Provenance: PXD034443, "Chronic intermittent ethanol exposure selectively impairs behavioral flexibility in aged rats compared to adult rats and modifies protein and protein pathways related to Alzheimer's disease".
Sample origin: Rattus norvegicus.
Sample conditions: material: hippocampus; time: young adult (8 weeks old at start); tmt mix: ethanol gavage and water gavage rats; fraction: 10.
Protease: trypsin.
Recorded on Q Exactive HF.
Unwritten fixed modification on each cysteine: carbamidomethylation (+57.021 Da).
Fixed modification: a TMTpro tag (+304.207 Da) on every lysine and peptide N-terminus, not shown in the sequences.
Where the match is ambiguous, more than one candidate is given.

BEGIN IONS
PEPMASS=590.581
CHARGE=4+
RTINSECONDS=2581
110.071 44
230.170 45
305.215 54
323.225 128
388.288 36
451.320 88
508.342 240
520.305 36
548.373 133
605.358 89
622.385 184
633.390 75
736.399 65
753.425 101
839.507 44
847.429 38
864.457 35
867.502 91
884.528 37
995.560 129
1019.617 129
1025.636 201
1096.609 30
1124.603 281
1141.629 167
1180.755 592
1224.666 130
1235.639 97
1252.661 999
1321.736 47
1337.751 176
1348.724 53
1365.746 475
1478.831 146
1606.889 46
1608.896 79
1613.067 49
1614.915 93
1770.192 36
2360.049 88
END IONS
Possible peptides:
  PLSQHQEQILQMNGK (confident, 99%)
PTMs: only the fixed ones
Chemical formula: C90[13C]14H173N25[15N]4O30S
Calculated mass: 2358.2975 Da
Bond coverage: 10 of 14
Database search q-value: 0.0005
Protein match: Protein piccolo (Pclo, Q9JKS6)
Location: 4418-4432
Matched peaks: 1252.661 (b8) | 1365.746 (b9) | 1124.603 (b7) | 508.342 (y2) | 622.385 (y3) | 1337.751 (a9) | 1478.831 (b10) | 1224.666 (a8) | 995.560 (b6) | 753.425 (y4) | 1235.639 (b8-17) | 867.502 (b5) | 605.358 (y3-17) | 451.320 (y1) | 736.399 (y4-17) | 305.215 (intact tag) | 1348.724 (b9-17) | 1606.889 (b11) | 110.071 (imm H) | 839.507 (a5) | 864.457 (y5-17) | 1096.609 (a7)